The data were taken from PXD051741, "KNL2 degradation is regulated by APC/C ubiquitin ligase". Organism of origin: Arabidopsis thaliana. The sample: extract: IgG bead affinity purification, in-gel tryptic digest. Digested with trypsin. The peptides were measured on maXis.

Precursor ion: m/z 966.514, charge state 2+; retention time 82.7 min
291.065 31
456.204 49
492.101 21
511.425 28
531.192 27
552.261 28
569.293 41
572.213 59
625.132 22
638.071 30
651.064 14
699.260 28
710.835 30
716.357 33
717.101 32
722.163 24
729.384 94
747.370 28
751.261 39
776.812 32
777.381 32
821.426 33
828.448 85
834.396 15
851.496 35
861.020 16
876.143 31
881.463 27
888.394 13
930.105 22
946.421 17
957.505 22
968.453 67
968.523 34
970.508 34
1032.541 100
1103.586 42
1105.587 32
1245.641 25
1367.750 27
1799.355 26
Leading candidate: [+42.0106]-EGINIFLAGFVPTENLR (probable, 90%)
PTMs: acetylation on the N-terminus | Theoretical neutral mass: 1931.0153 Da | Share of listed intensity explained: 35% | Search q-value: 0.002 | Taxon: Arabidopsis thaliana | Precursor neutral mass: 1931.013 Da | Order taken from the database: E1-N4, P12-R17
Labelled peaks: {"456.204": "b4", "552.261": "b5-NH3", "569.293": "b5", "716.357": "b6", "729.384": "y6", "828.448": "y7", "957.505": "b9", "1032.541": "y9", "1103.586": "y10"}